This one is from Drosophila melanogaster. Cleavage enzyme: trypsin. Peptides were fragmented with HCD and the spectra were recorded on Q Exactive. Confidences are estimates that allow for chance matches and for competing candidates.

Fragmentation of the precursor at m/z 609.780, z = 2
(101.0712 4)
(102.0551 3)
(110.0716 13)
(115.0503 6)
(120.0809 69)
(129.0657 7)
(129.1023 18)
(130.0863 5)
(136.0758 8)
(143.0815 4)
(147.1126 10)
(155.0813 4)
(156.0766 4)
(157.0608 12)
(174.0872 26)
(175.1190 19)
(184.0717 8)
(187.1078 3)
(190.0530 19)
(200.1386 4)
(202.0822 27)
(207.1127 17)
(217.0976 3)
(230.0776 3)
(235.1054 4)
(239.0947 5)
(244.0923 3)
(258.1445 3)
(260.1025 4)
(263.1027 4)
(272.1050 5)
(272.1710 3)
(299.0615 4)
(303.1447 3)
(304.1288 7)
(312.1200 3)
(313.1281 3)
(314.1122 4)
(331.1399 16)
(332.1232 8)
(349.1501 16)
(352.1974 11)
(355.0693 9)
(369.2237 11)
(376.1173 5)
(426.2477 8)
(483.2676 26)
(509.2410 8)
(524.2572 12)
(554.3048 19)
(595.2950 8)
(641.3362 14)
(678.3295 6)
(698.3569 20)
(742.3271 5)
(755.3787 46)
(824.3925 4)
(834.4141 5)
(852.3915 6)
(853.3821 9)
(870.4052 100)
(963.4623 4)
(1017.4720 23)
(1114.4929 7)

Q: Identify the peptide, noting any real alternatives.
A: NSFN[Deamidated]GGSAGGPPR
Posterior probability: 99%

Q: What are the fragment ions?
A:
- 101.0712: int. AG-CO
- 115.0503: int. GG
- 120.0809: F immonium
- 129.0657: int. AG
- 155.0813: int. GP
- 174.0872: a2
- 175.1190: y1
- 184.0717: b2-H2O
- 202.0822: b2
- 207.1127: int. SF-CO
- 217.0976: int. SF-H2O
- 230.0776: int. N[Deamidated]GG
- 235.1054: int. SF
- 263.1027: int. FN[Deamidated]
- 272.1710: y2
- 331.1399: b3-H2O
- 332.1232: b3-NH3
- 349.1501: b3
- 352.1974: y3-NH3
- 369.2237: y3
- 426.2477: y4
- 483.2676: y5
- 509.2410: y11^2+
- 554.3048: y6
- 641.3362: y7
- 698.3569: y8
- 755.3787: y9
- 852.3915: y10-H2O
- 853.3821: y10-NH3
- 870.4052: y10
- 1017.4720: y11

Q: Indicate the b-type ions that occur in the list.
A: b2 and b3.

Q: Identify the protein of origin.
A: RNA helicase (DmRH5, Q8MZI3), residues 590 to 602.

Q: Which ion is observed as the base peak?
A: The ion y10 gives the peak at m/z 870.4052; it corresponds to the last 10 residues (NGGSAGGPPR), charge 1+.

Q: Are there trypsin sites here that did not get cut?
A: No, none.